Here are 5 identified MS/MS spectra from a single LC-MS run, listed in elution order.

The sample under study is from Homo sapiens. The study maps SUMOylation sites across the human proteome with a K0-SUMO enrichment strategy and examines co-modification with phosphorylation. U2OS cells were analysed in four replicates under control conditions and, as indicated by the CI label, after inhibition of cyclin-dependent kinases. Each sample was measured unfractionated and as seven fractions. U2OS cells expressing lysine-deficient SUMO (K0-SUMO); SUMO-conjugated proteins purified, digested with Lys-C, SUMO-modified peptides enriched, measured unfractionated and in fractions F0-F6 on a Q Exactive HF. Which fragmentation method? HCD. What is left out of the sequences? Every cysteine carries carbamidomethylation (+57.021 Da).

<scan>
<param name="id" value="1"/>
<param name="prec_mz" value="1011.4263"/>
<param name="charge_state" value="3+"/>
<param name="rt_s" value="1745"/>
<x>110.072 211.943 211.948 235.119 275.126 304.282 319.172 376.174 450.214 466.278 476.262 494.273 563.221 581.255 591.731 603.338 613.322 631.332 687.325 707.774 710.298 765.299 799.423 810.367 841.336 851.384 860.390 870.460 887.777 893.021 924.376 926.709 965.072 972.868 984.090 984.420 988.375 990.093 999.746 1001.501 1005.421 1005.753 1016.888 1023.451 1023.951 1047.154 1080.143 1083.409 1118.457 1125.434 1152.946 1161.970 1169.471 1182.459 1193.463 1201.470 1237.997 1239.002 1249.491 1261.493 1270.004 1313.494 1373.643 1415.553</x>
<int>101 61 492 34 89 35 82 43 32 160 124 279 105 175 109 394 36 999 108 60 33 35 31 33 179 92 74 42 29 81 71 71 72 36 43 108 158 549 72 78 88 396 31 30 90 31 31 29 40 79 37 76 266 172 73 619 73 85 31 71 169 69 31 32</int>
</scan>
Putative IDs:
- AALTHHPAAMSNGNMNTMGHM(ox)MEMMGSR (prob. 95%)
Elemental formula: C119H194N40O39S7 | Neutral mass: 3031.257 Da | Order taken from the database: A1-H5, N12-N14, M15-N16, G26-R28
Annotation: 319.172 is y3, 450.214 is y4, 581.255 is y5, 710.298 is y6, 841.336 is y7, 988.375 is y8, 1125.434 is y9, 563.221 is y9++, 1182.459 is y10, 591.731 is y10++, 1313.494 is y11, 707.774 is y12++, 972.868 is y17++, 1152.946 is y21++, 1201.470 is y22++, 1270.004 is y23++, 494.273 is b5, 631.332 is b6, 799.423 is b8, 870.460 is b9, 1001.501 is b10, 1373.643 is b14, 687.325 is b14++, 860.390 is b17++, 924.376 is y8-CH4SO, 1118.457 is y10-CH4SO, 1249.491 is y11-CH4SO, 1169.471 is y22-CH4SO++, 1237.997 is y23-CH4SO++, 1261.493 is y23-NH3++, 476.262 is b5-H2O, 613.322 is b6-H2O, 851.384 is b17-H2O++, 466.278 is a5, 603.338 is a6, 990.093 is p-CH4SO+++, 1005.421 is p-H2O+++, 1005.753 is p-NH3+++, 235.119 is int. HP, 275.126 is int. HH, 376.174 is int. THH, 110.072 is imm H

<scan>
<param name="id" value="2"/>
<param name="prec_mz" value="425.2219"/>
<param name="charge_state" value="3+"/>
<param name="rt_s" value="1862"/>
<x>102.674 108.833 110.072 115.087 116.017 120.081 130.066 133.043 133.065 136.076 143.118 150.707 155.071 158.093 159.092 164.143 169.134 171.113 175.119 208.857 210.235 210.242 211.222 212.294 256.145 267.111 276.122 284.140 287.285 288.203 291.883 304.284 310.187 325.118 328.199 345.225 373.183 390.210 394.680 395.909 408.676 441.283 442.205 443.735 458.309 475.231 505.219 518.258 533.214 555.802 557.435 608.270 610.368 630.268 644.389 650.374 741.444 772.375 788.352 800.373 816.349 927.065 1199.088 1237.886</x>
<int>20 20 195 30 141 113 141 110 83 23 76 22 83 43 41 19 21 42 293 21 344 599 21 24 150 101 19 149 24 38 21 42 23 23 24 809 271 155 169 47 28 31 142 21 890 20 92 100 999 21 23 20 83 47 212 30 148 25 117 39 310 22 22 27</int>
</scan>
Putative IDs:
- RSECPWLGIR (prob. 99%)
Elemental formula: C55H88N18O15S | Neutral mass: 1272.644 Da | Order taken from the database: R1-E3
Annotation: 175.119 is y1, 288.203 is y2, 345.225 is y3, 458.309 is y4, 644.389 is y5, 741.444 is y6, 373.183 is b3, 533.214 is b4, 267.111 is b4++, 630.268 is b5, 816.349 is b6, 408.676 is b6++, 158.093 is y1-NH3, 328.199 is y3-NH3, 441.283 is y4-NH3, 505.219 is a4, 788.352 is a6, 143.118 is int. LG-CO, 171.113 is int. LG, 256.145 is int. PW-CO, 284.140 is int. PW, 133.043 is imm C(cam), 159.092 is imm W

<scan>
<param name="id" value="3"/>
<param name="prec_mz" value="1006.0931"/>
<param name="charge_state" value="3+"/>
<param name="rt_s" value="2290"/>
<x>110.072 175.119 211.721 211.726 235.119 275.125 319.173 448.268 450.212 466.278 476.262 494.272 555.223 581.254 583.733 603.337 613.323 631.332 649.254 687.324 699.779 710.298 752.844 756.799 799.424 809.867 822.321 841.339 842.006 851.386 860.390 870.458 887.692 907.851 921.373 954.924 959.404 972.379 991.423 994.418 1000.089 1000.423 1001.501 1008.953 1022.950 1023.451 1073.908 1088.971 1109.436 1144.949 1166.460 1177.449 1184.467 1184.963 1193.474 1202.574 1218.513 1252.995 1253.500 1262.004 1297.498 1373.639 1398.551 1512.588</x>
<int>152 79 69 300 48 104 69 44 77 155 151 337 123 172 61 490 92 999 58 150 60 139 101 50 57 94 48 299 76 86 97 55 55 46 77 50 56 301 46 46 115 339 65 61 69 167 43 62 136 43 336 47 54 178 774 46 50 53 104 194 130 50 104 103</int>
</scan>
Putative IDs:
- AALTHHPAAMSNGNMNTMGHMMEMMGSR (prob. 99%)
Elemental formula: C119H194N40O38S7 | Neutral mass: 3015.257 Da | Order taken from the database: A1-H5, S11-N12, G13-N14, G26-S27
Annotation: 175.119 is y1, 319.173 is y3, 450.212 is y4, 581.254 is y5, 710.298 is y6, 841.339 is y7, 972.379 is y8, 1109.436 is y9, 555.223 is y9++, 1166.460 is y10, 583.733 is y10++, 1297.498 is y11, 649.254 is y11++, 1398.551 is y12, 699.779 is y12++, 1512.588 is y13, 756.799 is y13++, 822.321 is y14++, 907.851 is y16++, 1073.908 is y19++, 1144.949 is y21++, 1193.474 is y22++, 1262.004 is y23++, 494.272 is b5, 631.332 is b6, 799.424 is b8, 870.458 is b9, 1001.501 is b10, 1202.574 is b12, 1373.639 is b14, 687.324 is b14++, 752.844 is b15++, 809.867 is b16++, 860.390 is b17++, 1022.950 is b20++, 1218.513 is b23++, 1184.467 is y22-H2O++, 1184.963 is y22-NH3++, 1252.995 is y23-H2O++, 1253.500 is y23-NH3++, 476.262 is b5-H2O, 613.323 is b6-H2O, 851.386 is b17-H2O++, 466.278 is a5, 603.337 is a6, 1000.089 is p-H2O+++, 1000.423 is p-NH3+++, 235.119 is int. HP, 275.125 is int. HH, 110.072 is imm H, 1023.451 is b20++ M+1

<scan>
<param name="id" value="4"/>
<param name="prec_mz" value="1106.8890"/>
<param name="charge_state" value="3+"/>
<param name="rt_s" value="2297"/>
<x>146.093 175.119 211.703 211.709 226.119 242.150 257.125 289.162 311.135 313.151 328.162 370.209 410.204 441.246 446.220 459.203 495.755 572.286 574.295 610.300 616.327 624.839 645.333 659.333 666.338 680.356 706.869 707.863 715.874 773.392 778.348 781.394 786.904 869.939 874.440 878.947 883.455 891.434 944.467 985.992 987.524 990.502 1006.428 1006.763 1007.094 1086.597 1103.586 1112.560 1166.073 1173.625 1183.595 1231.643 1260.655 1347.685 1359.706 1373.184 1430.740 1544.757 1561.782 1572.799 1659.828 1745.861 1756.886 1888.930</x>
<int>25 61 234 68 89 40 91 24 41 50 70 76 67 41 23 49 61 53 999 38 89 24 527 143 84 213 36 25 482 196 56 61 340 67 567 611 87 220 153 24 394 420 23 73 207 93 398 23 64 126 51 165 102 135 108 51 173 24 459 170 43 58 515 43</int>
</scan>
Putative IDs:
- LPNHDTNVVIQQAMPSPQSSSVITQAPSTNR with an M+1 precursor (prob. 90%)
Elemental formula: C139H229N43O49S | Neutral mass: 3317.645 Da (M+1 peak) | Order taken from the database: L1-V8, P17-Q18, P27-T29
Annotation: 175.119 is y1, 289.162 is y2, 574.295 is y5, 645.333 is y6, 773.392 is y7, 874.440 is y8, 987.524 is y9, 1086.597 is y10, 1173.625 is y11, 1260.655 is y12, 1347.685 is y13, 1572.799 is y15, 786.904 is y15++, 1659.828 is y16, 1756.886 is y17, 878.947 is y17++, 944.467 is y18++, 891.434 is b8, 446.220 is b8++, 990.502 is b9, 495.755 is b9++, 1103.586 is b10, 1231.643 is b11, 616.327 is b11++, 1359.706 is b12, 680.356 is b12++, 1430.740 is b13, 715.874 is b13++, 1561.782 is b14, 781.394 is b14++, 1745.861 is b16, 985.992 is b18++, 1166.073 is b22++, 869.939 is y17-H2O++, 706.869 is b13-H2O++, 1544.757 is b14-NH3, 226.119 is int. PQ, 242.150 is int. IQ, 257.125 is int. QQ, 313.151 is int. SPQ, 328.162 is int. QQA, 370.209 is int. IQQ, 410.204 is int. PSPQ, 441.246 is int. IQQA, 459.203 is int. QQAM

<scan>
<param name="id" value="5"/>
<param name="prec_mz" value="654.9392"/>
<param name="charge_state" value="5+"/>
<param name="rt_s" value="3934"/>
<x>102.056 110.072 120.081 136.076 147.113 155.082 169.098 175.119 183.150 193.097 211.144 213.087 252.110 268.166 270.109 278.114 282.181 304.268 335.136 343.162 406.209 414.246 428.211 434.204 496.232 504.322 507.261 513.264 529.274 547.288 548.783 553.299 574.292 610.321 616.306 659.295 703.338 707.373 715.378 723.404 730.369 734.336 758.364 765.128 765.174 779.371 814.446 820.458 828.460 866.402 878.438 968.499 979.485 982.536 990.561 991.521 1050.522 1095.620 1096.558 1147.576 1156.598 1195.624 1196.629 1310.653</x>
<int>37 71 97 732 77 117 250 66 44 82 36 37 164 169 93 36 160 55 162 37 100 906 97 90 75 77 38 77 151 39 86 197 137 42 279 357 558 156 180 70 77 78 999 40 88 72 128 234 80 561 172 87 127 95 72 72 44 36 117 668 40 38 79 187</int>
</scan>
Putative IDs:
- NHPFYVPLGAVDPGLLGYNVPALYSSDPAAR (prob. 99%)
Elemental formula: C152H224N38O43 | Neutral mass: 3269.660 Da | Order taken from the database: N1-H2, P3-F4, P13-V20, P28-A30
Annotation: 175.119 is y1, 414.246 is y4, 529.274 is y5, 616.306 is y6, 703.338 is y7, 866.402 is y8, 979.485 is y9, 1050.522 is y10, 1147.576 is y11, 574.292 is y11++, 252.110 is b2, 496.232 is b4, 659.295 is b5, 758.364 is b6, 428.211 is b7++, 968.499 is b8, 513.264 is b9++, 1096.558 is b10, 548.783 is b10++, 1195.624 is b11, 1310.653 is b12, 730.369 is a6, 155.082 is int. PG, 169.098 is int. PA, 183.150 is int. PL-CO, 211.144 is int. PL, 213.087 is int. DP, 268.166 is int. PLG, 270.109 is int. DPG, 278.114 is int. YN, 282.181 is int. PAL, 335.136 is int. GYN, 343.162 is int. GAVD, 434.204 is int. GYNV, 507.261 is int. PFYV, 553.299 is int. PLGAVD, 110.072 is imm H, 120.081 is imm F, 136.076 is imm Y